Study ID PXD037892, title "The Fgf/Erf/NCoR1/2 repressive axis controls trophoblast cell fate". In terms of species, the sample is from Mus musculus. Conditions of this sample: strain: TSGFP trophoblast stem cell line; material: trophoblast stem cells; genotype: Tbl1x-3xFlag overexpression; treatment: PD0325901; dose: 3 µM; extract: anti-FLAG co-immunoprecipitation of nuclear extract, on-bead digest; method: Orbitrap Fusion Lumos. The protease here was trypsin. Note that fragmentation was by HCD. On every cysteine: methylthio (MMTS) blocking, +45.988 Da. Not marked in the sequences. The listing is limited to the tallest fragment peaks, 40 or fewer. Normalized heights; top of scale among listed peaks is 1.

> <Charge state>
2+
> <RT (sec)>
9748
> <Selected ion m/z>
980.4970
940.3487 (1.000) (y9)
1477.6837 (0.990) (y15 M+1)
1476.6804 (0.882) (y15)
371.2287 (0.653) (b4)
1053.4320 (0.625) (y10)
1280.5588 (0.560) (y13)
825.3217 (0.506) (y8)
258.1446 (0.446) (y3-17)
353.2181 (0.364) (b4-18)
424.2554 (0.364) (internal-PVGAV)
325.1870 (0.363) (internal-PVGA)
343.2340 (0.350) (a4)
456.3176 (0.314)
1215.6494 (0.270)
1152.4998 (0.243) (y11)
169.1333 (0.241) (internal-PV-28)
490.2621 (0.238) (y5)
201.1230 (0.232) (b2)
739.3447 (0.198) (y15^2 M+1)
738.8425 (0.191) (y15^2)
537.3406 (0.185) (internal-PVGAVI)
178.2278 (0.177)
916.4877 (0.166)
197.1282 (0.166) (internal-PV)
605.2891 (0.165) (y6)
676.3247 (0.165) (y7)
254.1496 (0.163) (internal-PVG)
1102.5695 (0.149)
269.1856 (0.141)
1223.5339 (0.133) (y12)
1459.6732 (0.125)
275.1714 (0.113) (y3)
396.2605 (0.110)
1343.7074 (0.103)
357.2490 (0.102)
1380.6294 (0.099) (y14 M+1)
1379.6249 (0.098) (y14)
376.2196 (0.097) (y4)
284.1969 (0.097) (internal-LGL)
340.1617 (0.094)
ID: ISLGLPVGAVIN[Deamidated]CADNTGAK [almost certain, 98%]
Modifications: deamidation on N12
Calculated monoisotopic mass: 1958.9805 Da
Source protein: Large ribosomal subunit protein uL14 (Rpl23, P62830)
Residues: 16-35
Precursor neutral mass: 1958.979 Da